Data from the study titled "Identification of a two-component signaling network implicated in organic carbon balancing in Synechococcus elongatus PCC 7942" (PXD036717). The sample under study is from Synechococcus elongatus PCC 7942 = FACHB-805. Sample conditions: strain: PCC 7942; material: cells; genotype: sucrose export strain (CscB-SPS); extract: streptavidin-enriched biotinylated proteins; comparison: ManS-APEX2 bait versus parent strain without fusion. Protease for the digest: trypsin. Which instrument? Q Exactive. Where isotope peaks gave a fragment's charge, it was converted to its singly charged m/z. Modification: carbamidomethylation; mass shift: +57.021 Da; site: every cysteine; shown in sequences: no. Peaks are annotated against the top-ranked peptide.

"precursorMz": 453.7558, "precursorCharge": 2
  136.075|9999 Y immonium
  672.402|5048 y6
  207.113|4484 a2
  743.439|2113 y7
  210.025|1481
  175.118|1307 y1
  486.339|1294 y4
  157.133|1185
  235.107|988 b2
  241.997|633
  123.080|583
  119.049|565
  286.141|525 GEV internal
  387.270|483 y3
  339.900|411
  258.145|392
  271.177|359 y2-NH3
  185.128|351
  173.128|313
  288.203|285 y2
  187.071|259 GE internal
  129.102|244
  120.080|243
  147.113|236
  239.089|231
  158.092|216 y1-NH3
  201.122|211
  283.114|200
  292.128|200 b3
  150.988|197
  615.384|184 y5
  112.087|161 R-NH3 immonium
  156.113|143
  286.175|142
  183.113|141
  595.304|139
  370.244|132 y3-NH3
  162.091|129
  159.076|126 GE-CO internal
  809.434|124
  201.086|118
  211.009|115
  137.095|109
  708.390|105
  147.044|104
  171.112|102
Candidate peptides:
* YAGEVVLR (very strong)
Molecular formula: C41H67N11O12; Error: -0.0 ppm; Bonds covered: 7 of 7; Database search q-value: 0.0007; Protein match: Large ribosomal subunit protein uL6 (rplF, Q31L21)